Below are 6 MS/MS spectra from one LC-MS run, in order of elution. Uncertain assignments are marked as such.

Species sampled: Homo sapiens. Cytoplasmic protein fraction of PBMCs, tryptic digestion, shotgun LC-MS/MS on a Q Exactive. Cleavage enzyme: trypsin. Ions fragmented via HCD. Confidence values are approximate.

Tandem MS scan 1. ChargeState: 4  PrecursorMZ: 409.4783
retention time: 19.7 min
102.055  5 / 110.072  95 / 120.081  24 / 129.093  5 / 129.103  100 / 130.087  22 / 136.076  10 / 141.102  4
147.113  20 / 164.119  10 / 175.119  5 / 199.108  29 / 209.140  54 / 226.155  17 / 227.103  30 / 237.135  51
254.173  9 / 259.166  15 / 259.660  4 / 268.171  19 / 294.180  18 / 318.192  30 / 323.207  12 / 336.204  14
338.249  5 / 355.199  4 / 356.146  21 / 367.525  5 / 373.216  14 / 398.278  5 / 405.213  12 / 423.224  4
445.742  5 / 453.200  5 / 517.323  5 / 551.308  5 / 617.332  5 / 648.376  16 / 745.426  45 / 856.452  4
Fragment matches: y1 = 147.113, y2 = 294.180, y3 = 423.224, y5 = 648.376, y6 = 745.426, y6²⁺ = 373.216, y9³⁺ = 367.525, b2 = 237.135, b3 = 336.204, b5²⁺ = 268.171, b8²⁺ = 445.742, y1-H2O = 129.103, y1-NH3 = 130.087, y3-H2O = 405.213, y7-H2O = 856.452, b3-H2O = 318.192, b5-H2O = 517.323, b5-H2O²⁺ = 259.166, b5-NH3²⁺ = 259.660, a2 = 209.140, PE-CO internal = 199.108, PK internal = 226.155, PE internal = 227.103, PPK internal = 323.207, PKE internal = 355.199, PEE internal = 356.146, VVKA internal = 398.278, PEEP internal = 453.200, imm. E = 102.055, imm. H = 110.072, imm. F = 120.081
Candidate sequences: {"HVVKAPEEPPKEFK": "99%"}
Calculated monoisotopic mass: 1633.8828 Da
Protein's organism: Homo sapiens

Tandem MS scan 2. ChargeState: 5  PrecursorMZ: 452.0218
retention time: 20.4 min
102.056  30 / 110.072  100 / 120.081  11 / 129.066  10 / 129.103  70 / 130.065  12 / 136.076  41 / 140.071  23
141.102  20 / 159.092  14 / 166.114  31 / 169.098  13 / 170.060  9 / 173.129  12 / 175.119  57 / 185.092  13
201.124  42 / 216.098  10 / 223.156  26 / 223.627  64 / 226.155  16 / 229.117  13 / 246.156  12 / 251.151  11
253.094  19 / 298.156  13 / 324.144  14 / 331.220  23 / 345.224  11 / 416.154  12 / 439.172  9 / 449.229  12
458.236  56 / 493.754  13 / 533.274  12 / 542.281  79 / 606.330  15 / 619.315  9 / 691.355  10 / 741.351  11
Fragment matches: y1 = 175.119, y2 = 331.220, y2²⁺ = 166.114, y3²⁺ = 223.627, y7²⁺ = 458.236, y8²⁺ = 493.754, y9²⁺ = 542.281, y10²⁺ = 606.330, b2 = 229.117, y7-H2O²⁺ = 449.229, y9-H2O²⁺ = 533.274, a2 = 201.124, PA-CO internal = 141.102, PA internal = 169.098, TN internal = 216.098, KP internal = 226.155, DH internal = 253.094, HW internal = 324.144, YDH internal = 416.154, DHW internal = 439.172, PKEDDR internal = 741.351, imm. E = 102.056, imm. H = 110.072, imm. Y = 136.076, imm. W = 159.092
Candidate sequences: {"VETNYDHWKPAPKEDDRR": "90%"}
Calculated monoisotopic mass: 2255.0719 Da
Protein's organism: Homo sapiens

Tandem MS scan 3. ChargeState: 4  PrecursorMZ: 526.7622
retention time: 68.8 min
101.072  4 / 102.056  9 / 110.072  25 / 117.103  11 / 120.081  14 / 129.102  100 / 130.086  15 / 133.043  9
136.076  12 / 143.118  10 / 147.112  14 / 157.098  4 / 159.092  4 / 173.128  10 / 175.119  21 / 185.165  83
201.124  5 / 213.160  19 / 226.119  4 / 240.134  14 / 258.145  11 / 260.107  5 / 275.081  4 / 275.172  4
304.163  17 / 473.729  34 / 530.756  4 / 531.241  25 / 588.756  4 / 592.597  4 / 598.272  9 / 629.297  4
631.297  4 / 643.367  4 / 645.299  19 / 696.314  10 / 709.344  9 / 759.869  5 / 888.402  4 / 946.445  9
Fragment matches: y1 = 175.119, y2 = 304.163, y7 = 946.445, y7²⁺ = 473.729, y8²⁺ = 531.241, y9²⁺ = 588.756, y10²⁺ = 645.299, y11²⁺ = 709.344, y12²⁺ = 759.869, y14³⁺ = 598.272, y15³⁺ = 631.297, b2 = 213.160, y5-NH3 = 629.297, y14-NH3²⁺ = 888.402, a2 = 185.165, VC[Carbamidomethyl] internal = 260.107, C[Carbamidomethyl]N internal = 275.081, imm. E = 102.056, imm. C(cam) = 133.043, imm. W = 159.092
Candidate sequences: {"VIVC[Carbamidomethyl]NTKLDN[Deamidated]NWGREER": "95%"}
Calculated monoisotopic mass: 2103.0167 Da
Protein's organism: Homo sapiens

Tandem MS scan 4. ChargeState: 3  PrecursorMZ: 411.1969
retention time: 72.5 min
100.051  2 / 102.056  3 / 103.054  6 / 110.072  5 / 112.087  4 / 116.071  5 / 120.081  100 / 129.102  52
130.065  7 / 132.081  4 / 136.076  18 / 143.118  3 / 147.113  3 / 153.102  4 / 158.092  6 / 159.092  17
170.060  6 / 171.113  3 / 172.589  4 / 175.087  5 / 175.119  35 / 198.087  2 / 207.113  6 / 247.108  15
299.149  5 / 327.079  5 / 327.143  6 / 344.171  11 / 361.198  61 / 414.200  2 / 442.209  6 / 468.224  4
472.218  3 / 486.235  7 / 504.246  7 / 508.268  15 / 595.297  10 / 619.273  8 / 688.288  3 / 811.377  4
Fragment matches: y1 = 175.119, y2 = 361.198, y3 = 508.268, y4 = 595.297, y6 = 811.377, y1-NH3 = 158.092, y2-NH3 = 344.171, y2-NH3²⁺ = 172.589, b4-H2O = 504.246, b5-H2O = 619.273, a1 = 102.056, imm. R-NH3 = 112.087, imm. F = 120.081, imm. Y = 136.076, imm. W = 159.092
Candidate sequences: {"EYKTDSFWR": "99%"}
Calculated monoisotopic mass: 1230.5669 Da
Protein's organism: Homo sapiens

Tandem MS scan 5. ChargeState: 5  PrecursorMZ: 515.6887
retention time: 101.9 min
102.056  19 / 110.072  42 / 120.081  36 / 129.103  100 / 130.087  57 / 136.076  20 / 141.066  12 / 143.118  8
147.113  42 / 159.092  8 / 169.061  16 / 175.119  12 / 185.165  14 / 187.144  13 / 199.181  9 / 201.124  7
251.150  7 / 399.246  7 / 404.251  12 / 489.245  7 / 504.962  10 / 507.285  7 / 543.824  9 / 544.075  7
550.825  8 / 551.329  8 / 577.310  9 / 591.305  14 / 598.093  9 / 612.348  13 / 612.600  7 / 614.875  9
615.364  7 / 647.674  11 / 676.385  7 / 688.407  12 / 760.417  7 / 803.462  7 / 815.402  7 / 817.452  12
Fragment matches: y1 = 147.113, y4 = 404.251, y10²⁺ = 550.825, y11²⁺ = 614.875, y12²⁺ = 688.407, y13³⁺ = 504.962, y1-H2O = 129.103, y1-NH3 = 130.087, b2-H2O = 169.061, b10-H2O²⁺ = 591.305, a1 = 102.056, IH internal = 251.150, imm. H = 110.072, imm. F = 120.081, imm. Y = 136.076, y10²⁺ isotope = 551.329
Candidate sequences: {"EGSEYRVKIHFKVNRDIVSGLK": "90%"}
Calculated monoisotopic mass: 2573.4078 Da
Protein's organism: Homo sapiens

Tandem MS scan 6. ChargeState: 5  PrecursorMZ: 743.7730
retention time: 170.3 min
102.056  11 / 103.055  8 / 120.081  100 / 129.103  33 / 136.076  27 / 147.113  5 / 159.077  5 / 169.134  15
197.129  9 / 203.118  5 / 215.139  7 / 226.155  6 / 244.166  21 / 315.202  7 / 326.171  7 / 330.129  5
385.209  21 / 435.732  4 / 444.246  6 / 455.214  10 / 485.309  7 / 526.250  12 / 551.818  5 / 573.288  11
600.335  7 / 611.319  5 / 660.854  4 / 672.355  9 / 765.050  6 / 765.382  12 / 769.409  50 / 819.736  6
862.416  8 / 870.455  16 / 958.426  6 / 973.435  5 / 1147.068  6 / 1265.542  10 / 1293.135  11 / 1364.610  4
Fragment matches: y1 = 147.113, y2 = 244.166, y3 = 315.202, y4 = 444.246, y5 = 573.288, y6 = 672.355, y7 = 769.409, y7²⁺ = 385.209, y8 = 870.455, y8²⁺ = 435.732, b11²⁺ = 611.319, b12²⁺ = 660.854, b21²⁺ = 1147.068, b21³⁺ = 765.050, b23³⁺ = 862.416, y1-H2O = 129.103, y2-H2O = 226.155, PV-CO internal = 169.134, PV internal = 197.129, LT internal = 215.139, PVE internal = 326.171, EEA internal = 330.129, PVEE internal = 455.214, PVEEA internal = 526.250, imm. E = 102.056, imm. F = 120.081, imm. Y = 136.076, b21³⁺ isotope = 765.382
Candidate sequences: {"[Carbamyl]-TGVKVDKATFMVGSYGPRPEEYEFLTPVEEAPK": "75%", "TGVKVDK[Carbamyl]ATFMVGSYGPRPEEYEFLTPVEEAPK": "15%"}
Protein's organism: Homo sapiens